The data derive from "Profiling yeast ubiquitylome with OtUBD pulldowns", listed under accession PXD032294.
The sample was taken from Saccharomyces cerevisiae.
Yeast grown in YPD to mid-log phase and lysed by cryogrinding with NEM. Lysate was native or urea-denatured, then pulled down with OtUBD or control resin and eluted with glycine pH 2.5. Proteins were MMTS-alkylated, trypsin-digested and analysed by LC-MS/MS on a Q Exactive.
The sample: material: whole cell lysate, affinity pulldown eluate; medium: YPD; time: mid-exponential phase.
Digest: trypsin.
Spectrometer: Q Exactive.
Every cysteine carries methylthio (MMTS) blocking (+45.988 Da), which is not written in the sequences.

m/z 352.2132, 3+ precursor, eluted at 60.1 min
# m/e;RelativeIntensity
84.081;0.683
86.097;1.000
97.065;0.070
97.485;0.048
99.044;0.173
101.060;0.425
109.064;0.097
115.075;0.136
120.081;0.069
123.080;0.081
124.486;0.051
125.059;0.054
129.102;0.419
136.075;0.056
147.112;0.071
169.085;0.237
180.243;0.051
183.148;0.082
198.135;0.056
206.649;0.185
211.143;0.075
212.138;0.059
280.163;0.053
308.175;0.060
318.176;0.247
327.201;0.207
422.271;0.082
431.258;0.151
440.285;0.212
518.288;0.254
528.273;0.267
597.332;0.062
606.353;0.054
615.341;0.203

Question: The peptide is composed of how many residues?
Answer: Residue count: 10.

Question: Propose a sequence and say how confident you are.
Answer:
* KTPIPSLGNK | 0.99

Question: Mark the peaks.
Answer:
147.11: y1
318.18: y3
431.26: y4
518.29: y5
615.34: y6
308.18: y6^2
327.20: b3
440.29: b4
129.10: y1-H2O
597.33: y6-H2O
212.14: b2-H2O
422.27: b4-H2O
606.35: b6-H2O
183.15: internal-PI-CO
211.14: internal-PI
84.08: Imm-K-NH3
86.10: Imm-L/I

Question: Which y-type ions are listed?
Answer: y1, y3, y4, y5 and y6.

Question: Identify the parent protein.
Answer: Zuotin (ZUO1, P32527), residues 201 to 210.